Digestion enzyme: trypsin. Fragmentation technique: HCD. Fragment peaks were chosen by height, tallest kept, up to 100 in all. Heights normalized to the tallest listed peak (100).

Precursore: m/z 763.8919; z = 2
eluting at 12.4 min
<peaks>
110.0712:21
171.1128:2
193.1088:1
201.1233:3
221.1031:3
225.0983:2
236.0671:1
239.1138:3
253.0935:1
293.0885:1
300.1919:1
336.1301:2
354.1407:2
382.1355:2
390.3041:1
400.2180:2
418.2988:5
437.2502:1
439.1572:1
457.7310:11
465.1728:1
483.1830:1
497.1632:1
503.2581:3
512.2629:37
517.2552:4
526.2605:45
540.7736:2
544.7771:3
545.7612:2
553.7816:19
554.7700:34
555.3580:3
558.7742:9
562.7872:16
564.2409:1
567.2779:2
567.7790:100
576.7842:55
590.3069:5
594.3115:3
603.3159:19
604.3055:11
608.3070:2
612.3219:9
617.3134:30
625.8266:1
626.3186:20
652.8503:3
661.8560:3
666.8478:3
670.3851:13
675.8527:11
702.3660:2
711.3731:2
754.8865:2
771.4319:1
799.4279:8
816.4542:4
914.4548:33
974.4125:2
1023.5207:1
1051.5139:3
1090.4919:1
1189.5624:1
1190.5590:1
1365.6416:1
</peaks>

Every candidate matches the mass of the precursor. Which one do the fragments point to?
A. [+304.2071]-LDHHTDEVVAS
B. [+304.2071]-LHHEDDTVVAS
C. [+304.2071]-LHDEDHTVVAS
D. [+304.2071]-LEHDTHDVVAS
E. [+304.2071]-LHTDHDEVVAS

[+304.2071]-LHDEDHTVVAS, labeled C.

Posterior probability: 0.99
Interpreted peaks:
* 110.0712 = H immonium
* 171.1128 = VA internal
* 201.1233 = TV internal
* 221.1031 = HT-H2O internal
* 225.0983 = HD-CO internal
* 239.1138 = HT internal
* 253.0935 = HD internal
* 300.1919 = TVV internal
* 336.1301 = DHT-H2O internal
* 354.1407 = DHT internal
* 382.1355 = HDE internal
* 390.3041 = a1
* 418.2988 = b1
* 437.2502 = HTVV internal
* 457.7310 = b5++
* 483.1830 = EDHT internal
* 497.1632 = HDED internal
* 517.2552 = b6-H2O++
* 526.2605 = b6++
* 555.3580 = b2
* 567.7790 = b7-H2O++
* 576.7842 = b7++
* 617.3134 = b8-H2O++
* 626.3186 = b8++
* 666.8478 = b9-H2O++
* 670.3851 = b3
* 675.8527 = b9++
* 702.3660 = b10-H2O++
* 711.3731 = b10++
* 754.8865 = precursor-H2O++
* 771.4319 = a4
* 799.4279 = b4
* 914.4548 = b5
* 1023.5207 = a6
* 1051.5139 = b6